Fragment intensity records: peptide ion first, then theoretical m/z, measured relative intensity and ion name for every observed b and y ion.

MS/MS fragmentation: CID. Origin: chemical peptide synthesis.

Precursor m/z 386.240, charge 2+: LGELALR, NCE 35
peak(359.240, 100) "y3"
peak(472.324, 96) "y4"
peak(601.367, 92) "y5"
peak(658.388, 86) "y6"
peak(300.155, 61) "b3"
peak(171.113, 57) "b2"
peak(413.239, 37) "b4"
peak(288.203, 35) "y2"
peak(175.119, 22) "y1"
peak(301.187, 18) "y5(2+)"
peak(484.277, 14) "b5"
peak(597.361, 7) "b6"
peak(329.698, 1) "y6(2+)"
peak(236.666, 1) "y4(2+)"

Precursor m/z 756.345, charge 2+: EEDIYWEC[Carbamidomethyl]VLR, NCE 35
peak(1025.487, 100) "y7"
peak(862.424, 91) "y6"
peak(676.345, 52) "y5"
peak(547.302, 33) "y4"
peak(650.267, 17) "b5"
peak(836.346, 11) "b6"
peak(1337.572, 11) "b10"
peak(487.203, 9) "b4"
peak(288.203, 8) "y2"
peak(1253.598, 8) "y9"
peak(965.389, 8) "b7"
peak(374.119, 7) "b3"
peak(1138.571, 5) "y8"
peak(1224.488, 5) "b9"
peak(387.271, 4) "y3"
peak(513.247, 3) "y7(2+)"
peak(259.092, 2) "b2"
peak(691.824, 2) "y10(2+)"
peak(569.789, 2) "y8(2+)"
peak(1125.419, 1) "b8"
peak(627.303, 1) "y9(2+)"
peak(1382.641, 1) "y10"

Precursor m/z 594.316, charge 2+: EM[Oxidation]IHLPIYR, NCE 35
peak(548.319, 100) "y4"
peak(661.403, 38) "y5"
peak(798.462, 29) "y6"
peak(640.312, 17) "b5"
peak(399.735, 16) "y6(2+)"
peak(911.546, 11) "y7"
peak(456.277, 11) "y7(2+)"
peak(527.228, 9) "b4"
peak(529.794, 8) "y8(2+)"
peak(277.085, 5) "b2"
peak(338.182, 4) "y2"
peak(390.169, 3) "b3"
peak(1013.512, 3) "b8"
peak(451.266, 2) "y3"
peak(175.119, 2) "y1"
peak(850.449, 1) "b7"
peak(737.365, 1) "b6"
peak(507.260, 1) "b8(2+)"
peak(369.186, 1) "b6(2+)"
peak(331.205, 1) "y5(2+)"
peak(1058.582, 1) "y8"

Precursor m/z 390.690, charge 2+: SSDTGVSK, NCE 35
peak(606.309, 100) "y6"
peak(175.071, 34) "b2"
peak(147.113, 27) "y1"
peak(634.268, 21) "b7"
peak(491.282, 15) "y5"
peak(234.145, 15) "y2"
peak(290.098, 8) "b3"
peak(693.341, 8) "y7"
peak(547.236, 8) "b6"
peak(333.213, 8) "y3"
peak(347.174, 5) "y7(2+)"
peak(246.145, 3) "y5(2+)"
peak(448.167, 3) "b5"

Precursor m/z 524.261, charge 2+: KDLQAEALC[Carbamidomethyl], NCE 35
peak(869.473, 100) "b8"
peak(179.048, 39) "y1"
peak(756.389, 27) "b7"
peak(685.352, 27) "b6"
peak(292.133, 18) "y2"
peak(563.249, 15) "y5"
peak(556.309, 15) "b5"
peak(485.272, 14) "b4"
peak(363.170, 13) "y3"
peak(492.212, 12) "y4"
peak(691.308, 4) "y6"
peak(357.213, 3) "b3"
peak(435.240, 2) "b8(2+)"
peak(804.392, 1) "y7"
peak(244.129, 1) "b2"
peak(378.698, 1) "b7(2+)"
peak(919.419, 1) "y8"
peak(243.140, 1) "b4(2+)"

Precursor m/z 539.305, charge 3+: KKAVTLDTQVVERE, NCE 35
peak(532.273, 100) "y4"
peak(631.341, 86) "y5"
peak(493.287, 46) "b9(2+)"
peak(756.461, 43) "b7"
peak(430.727, 43) "y7(2+)"
peak(433.204, 37) "y3"
peak(734.928, 34) "b13(2+)"
peak(592.356, 31) "b11(2+)"
peak(378.734, 23) "b7(2+)"
peak(759.400, 14) "y6"
peak(304.162, 13) "y2"
peak(641.434, 13) "b6"
peak(744.407, 11) "y13(2+)"
peak(429.258, 11) "b8(2+)"
peak(860.447, 10) "y7"
peak(427.303, 10) "b4"
peak(656.877, 7) "b12(2+)"
peak(857.509, 7) "b8"
peak(985.568, 6) "b9"
peak(380.203, 5) "y6(2+)"
peak(316.174, 4) "y5(2+)"
peak(266.640, 4) "y4(2+)"
peak(975.474, 3) "y8"
peak(595.307, 3) "y10(2+)"
peak(542.822, 3) "b10(2+)"
peak(488.241, 3) "y8(2+)"
peak(321.221, 3) "b6(2+)"
peak(257.197, 2) "b2"
peak(1084.636, 2) "b10"
peak(680.359, 2) "y12(2+)"
peak(328.234, 2) "b3"
peak(217.106, 1) "y3(2+)"
peak(644.841, 1) "y11(2+)"
peak(264.679, 1) "b5(2+)"
peak(214.155, 1) "b4(2+)"
peak(1288.674, 1) "y11"
peak(1088.558, 1) "y9"
peak(544.783, 1) "y9(2+)"
peak(1189.606, 1) "y10"
peak(1183.704, 1) "b11"

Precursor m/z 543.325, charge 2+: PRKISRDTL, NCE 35
peak(427.254, 100) "b7(2+)"
peak(832.489, 18) "y7"
peak(369.740, 14) "b6(2+)"
peak(477.778, 11) "b8(2+)"
peak(254.161, 9) "b2"
peak(494.799, 6) "y8(2+)"
peak(704.394, 6) "y6"
peak(504.278, 5) "y4"
peak(495.340, 4) "b4"
peak(591.310, 3) "y5"
peak(382.256, 2) "b3"
peak(582.372, 2) "b5"
peak(233.150, 1) "y2"
peak(738.473, 1) "b6"
peak(954.548, 1) "b8"
peak(296.158, 1) "y5(2+)"